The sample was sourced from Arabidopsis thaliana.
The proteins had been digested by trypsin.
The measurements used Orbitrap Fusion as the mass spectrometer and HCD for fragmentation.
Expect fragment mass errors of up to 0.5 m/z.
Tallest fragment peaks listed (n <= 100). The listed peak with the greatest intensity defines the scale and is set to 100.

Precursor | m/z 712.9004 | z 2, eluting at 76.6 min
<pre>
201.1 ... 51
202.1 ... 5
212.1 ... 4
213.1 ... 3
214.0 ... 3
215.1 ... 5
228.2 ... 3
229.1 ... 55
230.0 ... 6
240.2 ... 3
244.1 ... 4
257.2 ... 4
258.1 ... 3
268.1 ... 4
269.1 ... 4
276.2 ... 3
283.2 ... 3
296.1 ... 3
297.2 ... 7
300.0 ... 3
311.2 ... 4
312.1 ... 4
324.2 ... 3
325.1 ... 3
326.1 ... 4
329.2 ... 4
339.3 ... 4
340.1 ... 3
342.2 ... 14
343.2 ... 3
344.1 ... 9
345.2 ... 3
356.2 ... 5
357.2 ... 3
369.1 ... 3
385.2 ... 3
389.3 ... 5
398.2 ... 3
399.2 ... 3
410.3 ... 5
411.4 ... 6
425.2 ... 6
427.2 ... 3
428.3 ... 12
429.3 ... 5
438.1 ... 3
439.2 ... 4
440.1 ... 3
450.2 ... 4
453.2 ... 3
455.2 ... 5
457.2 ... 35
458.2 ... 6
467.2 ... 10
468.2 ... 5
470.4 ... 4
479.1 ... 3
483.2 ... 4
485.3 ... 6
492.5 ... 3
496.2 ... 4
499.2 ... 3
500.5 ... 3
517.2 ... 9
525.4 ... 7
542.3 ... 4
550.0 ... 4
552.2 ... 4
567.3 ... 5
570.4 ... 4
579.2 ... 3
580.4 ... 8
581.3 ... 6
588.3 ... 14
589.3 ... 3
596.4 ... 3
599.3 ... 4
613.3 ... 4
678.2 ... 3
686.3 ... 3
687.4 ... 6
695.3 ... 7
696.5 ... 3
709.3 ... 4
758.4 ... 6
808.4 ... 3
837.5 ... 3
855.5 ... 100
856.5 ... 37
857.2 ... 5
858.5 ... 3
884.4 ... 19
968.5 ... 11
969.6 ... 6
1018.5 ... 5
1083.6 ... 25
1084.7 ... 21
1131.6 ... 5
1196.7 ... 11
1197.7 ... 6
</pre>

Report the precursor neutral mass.
1423.786 Da, found by subtracting 1.00728 from the m/z and multiplying the difference by 2.

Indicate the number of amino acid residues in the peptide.
13 residues in total.

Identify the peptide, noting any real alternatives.
DLLDLPAVAQLEK
Conf.: 0.99

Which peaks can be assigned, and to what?
201.1 → a(2)
229.1 → b(2)
276.2 → y(2)
324.2 → b(3)-H2O
342.2 → b(3)
344.1 → y(6)++
389.3 → y(3)
428.3 → y(8)++
439.2 → b(4)-H2O
457.2 → b(4)
458.2 → b(4) M+1
499.2 → y(4)-H2O
517.2 → y(4)
552.2 → b(5)-H2O
588.3 → y(5)
589.3 → y(5) M+1
687.4 → y(6)
758.4 → y(7)
855.5 → y(8)
856.5 → y(8) M+1
968.5 → y(9)
969.6 → y(9) M+1
1018.5 → b(10)-H2O
1083.6 → y(10)
1084.7 → y(10) M+1
1131.6 → b(11)-H2O
1196.7 → y(11)
1197.7 → y(11) M+1